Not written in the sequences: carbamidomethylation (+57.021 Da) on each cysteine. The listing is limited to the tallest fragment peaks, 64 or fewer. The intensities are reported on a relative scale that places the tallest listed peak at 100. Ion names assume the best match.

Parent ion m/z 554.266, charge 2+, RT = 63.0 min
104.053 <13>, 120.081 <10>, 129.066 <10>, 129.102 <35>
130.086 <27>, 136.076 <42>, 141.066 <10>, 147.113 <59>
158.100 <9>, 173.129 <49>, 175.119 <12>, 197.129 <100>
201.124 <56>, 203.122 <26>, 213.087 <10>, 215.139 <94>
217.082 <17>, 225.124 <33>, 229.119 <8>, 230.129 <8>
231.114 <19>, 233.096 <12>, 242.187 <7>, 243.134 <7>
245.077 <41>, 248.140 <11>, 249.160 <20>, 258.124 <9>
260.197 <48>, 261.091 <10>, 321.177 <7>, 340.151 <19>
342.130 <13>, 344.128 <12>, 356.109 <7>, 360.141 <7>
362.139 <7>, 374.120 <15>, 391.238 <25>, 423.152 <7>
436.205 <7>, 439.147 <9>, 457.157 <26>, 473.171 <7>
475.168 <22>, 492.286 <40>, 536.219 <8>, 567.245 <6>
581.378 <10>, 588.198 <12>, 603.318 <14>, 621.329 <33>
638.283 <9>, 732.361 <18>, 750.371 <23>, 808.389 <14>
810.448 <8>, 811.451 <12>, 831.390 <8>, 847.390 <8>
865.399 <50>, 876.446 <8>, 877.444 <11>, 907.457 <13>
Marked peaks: 147.11 is y_1 | 260.20 is y_2 | 391.24 is y_3 | 492.29 is y_4 | 621.33 is y_5 | 750.37 is y_6 | 865.40 is y_7 | 243.13 is b_2 | 129.10 is y_1-H2O | 130.09 is y_1-NH3 | 242.19 is y_2-H2O | 603.32 is y_5-H2O | 732.36 is y_6-H2O | 847.39 is y_7-H2O | 225.12 is b_2-H2O | 340.15 is b_3-H2O | 215.14 is a_2 | 342.13 is internal EET-H2O | 344.13 is internal ETM-H2O | 356.11 is internal DEE-H2O | 360.14 is internal EET | 362.14 is internal ETM | 374.12 is internal DEE | 475.17 is internal DEET | 104.05 is imm. M
ID: ELDEETMLK (prob. 99%)
Elemental formula: C46H78N10O19S; Share of listed intensity explained: 49%; Bonds covered: 7 of 8; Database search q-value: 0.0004; Protein: Polyribonucleotide nucleotidyltransferase (pnp, Q8RIA1); Protein's organism: Fusobacterium nucleatum; Observed mass: 1106.517 Da; Residues the ladder does not order: E1-L2

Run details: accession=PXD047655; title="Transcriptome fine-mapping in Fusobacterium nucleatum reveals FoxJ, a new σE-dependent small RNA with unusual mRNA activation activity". Taxon: Fusobacterium nucleatum subsp. nucleatum ATCC 23726. Recorded for this sample: strain: ATCC 23726; material: cells; genome: NZ_CP028109.1. The protein sample was treated with trypsin for digestion. Acquisition: HCD on Orbitrap Fusion.